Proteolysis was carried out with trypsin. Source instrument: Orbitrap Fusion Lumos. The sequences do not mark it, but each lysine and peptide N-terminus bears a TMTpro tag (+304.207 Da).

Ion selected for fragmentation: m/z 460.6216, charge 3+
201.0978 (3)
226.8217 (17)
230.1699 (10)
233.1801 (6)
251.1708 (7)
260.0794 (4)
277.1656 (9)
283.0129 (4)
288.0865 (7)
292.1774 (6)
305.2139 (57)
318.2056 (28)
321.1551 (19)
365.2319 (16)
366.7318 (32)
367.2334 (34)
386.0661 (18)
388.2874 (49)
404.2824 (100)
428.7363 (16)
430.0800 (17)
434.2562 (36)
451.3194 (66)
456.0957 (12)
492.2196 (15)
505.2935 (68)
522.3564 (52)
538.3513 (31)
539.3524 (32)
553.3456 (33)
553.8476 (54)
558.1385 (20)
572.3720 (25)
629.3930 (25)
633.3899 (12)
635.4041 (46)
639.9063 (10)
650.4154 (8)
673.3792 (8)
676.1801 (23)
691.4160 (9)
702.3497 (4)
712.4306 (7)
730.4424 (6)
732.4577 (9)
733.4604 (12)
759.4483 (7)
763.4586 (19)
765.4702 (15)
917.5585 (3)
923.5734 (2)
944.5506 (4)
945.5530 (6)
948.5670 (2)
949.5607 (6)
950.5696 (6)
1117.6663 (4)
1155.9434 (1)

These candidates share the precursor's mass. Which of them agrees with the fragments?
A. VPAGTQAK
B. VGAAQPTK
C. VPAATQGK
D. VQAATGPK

Candidate A, VPAGTQAK.

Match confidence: 99%
Fragment matches: cleaved tag (305.21) | y4-H2O²⁺ (367.23) | b1 (404.28) | y1 (451.32) | y2 (522.36) | b3 (572.37) | b4 (629.39) | y3-NH3 (633.39) | y3 (650.42) | b5-H2O (712.43) | b5 (730.44)